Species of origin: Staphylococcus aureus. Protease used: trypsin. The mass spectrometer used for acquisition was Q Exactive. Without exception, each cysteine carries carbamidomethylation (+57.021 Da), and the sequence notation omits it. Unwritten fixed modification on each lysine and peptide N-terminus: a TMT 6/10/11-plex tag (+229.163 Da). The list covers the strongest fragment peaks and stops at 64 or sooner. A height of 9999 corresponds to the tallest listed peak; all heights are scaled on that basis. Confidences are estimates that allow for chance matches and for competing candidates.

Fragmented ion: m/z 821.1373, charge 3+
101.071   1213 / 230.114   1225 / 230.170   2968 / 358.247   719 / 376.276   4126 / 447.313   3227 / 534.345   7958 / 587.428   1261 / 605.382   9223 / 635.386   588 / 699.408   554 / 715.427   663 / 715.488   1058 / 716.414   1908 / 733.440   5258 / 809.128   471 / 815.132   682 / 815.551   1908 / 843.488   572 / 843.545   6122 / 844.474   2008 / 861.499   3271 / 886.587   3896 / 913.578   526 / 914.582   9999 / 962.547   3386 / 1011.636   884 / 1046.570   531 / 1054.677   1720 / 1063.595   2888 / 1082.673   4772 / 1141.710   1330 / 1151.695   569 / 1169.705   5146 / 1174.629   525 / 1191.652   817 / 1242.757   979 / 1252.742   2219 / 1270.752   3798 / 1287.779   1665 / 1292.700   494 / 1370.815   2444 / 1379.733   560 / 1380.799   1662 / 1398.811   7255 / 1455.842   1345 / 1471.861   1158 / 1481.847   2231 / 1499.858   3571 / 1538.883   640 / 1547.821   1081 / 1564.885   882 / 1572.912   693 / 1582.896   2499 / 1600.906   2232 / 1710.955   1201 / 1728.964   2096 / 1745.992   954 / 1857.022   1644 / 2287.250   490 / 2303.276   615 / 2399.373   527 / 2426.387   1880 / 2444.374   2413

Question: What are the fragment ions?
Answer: 376.28 -> y1 +K | 447.31 -> y2 +A | 534.35 -> y3 +S | 605.38 -> y4 +A | 733.44 -> y5 +Q | 861.50 -> y6 +Q | 962.55 -> y7 +T | 1063.60 -> y8 +T | 1191.65 -> y9 +Q | 1292.70 -> y10 +T | 1379.73 -> y11 +S | 1547.82 -> y13 +PA | 587.43 -> b1 +K | 715.49 -> b2 +Q | 358.25 -> b2++ | 843.55 -> b3 +Q | 914.58 -> b4 +A | 1011.64 -> b5 +P | 1082.67 -> b6 +A | 1169.71 -> b7 +S | 1270.75 -> b8 +T | 1398.81 -> b9 +Q | 1499.86 -> b10 +T | 1600.91 -> b11 +T | 1728.96 -> b12 +Q | 1857.02 -> b13 +Q | 715.43 -> y5-H2O | 716.41 -> y5-NH3 | 843.49 -> y6-H2O | 844.47 -> y6-NH3 | 1046.57 -> y8-NH3 | 1174.63 -> y9-NH3 | 1151.70 -> b7-H2O | 1252.74 -> b8-H2O | 1380.80 -> b9-H2O | 1481.85 -> b10-H2O | 1582.90 -> b11-H2O | 1710.96 -> b12-H2O | 815.55 -> a3 | 886.59 -> a4 | 1054.68 -> a6 | 1141.71 -> a7 | 1242.76 -> a8 | 1370.82 -> a9 | 1471.86 -> a10 | 1572.91 -> a11 | 815.13 -> prec-H2O+++ | 230.11 -> TQ internal | 101.07 -> imm(Q) | 230.17 -> cleaved tag

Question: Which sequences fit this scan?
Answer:
  KQQAPASTQTTQQASAK: 0.99